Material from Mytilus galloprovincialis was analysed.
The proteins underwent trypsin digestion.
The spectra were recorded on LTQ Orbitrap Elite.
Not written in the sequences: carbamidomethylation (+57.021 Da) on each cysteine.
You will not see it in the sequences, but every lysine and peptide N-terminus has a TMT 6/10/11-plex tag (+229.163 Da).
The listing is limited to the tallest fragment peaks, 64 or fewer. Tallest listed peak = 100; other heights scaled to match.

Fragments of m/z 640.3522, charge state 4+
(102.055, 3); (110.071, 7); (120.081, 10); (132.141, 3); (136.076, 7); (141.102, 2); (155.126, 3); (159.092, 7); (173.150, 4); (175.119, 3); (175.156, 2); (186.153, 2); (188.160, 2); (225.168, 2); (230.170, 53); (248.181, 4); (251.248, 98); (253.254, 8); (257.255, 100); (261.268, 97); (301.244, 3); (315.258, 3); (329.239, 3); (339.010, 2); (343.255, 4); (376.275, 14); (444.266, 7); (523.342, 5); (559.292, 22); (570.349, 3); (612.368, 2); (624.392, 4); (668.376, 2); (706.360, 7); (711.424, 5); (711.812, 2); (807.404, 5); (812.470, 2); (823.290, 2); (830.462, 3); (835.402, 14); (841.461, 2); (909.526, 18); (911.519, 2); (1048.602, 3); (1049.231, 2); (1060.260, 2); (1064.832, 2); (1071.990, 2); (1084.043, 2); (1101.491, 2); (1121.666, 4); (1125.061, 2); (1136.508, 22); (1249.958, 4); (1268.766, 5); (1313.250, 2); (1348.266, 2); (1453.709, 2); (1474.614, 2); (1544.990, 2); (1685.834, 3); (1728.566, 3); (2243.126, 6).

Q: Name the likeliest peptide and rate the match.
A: {"VDDFEWDKRPTSTFK": 0.99}

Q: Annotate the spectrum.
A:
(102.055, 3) Imm-E; (110.071, 7) unknown; (120.081, 10) Imm-F; (132.141, 3) unknown; (136.076, 7) unknown; (141.102, 2) unknown; (155.126, 3) unknown; (159.092, 7) Imm-W; (173.150, 4) unknown; (175.119, 3) unknown; (175.156, 2) unknown; (186.153, 2) unknown; (188.160, 2) unknown; (225.168, 2) unknown; (230.170, 53) whole tag; (248.181, 4) unknown; (251.248, 98) unknown; (253.254, 8) unknown; (257.255, 100) unknown; (261.268, 97) unknown; (301.244, 3) a1; (315.258, 3) unknown; (329.239, 3) b1; (339.010, 2) unknown; (343.255, 4) unknown; (376.275, 14) y1; (444.266, 7) b2; (523.342, 5) y2; (559.292, 22) b3; (570.349, 3) unknown; (612.368, 2) unknown; (624.392, 4) y3; (668.376, 2) unknown; (706.360, 7) b4; (711.424, 5) y4; (711.812, 2) unknown; (807.404, 5) a5; (812.470, 2) y5; (823.290, 2) unknown; (830.462, 3) unknown; (835.402, 14) b5; (841.461, 2) unknown; (909.526, 18) y6; (911.519, 2) unknown; (1048.602, 3) y7-17; (1049.231, 2) unknown; (1060.260, 2) unknown; (1064.832, 2) unknown; (1071.990, 2) unknown; (1084.043, 2) unknown; (1101.491, 2) unknown; (1121.666, 4) unknown; (1125.061, 2) unknown; (1136.508, 22) b7; (1249.958, 4) unknown; (1268.766, 5) unknown; (1313.250, 2) unknown; (1348.266, 2) unknown; (1453.709, 2) unknown; (1474.614, 2) unknown; (1544.990, 2) unknown; (1685.834, 3) unknown; (1728.566, 3) unknown; (2243.126, 6) unknown.

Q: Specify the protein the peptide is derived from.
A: Aubergine (MGAL_10B073040, A0A8B6G8F3), residues 329 to 343 (other genes whose proteins hold it: 1).

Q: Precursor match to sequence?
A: Calculation gives m/z 640.3519, hence an error of +0.5 ppm.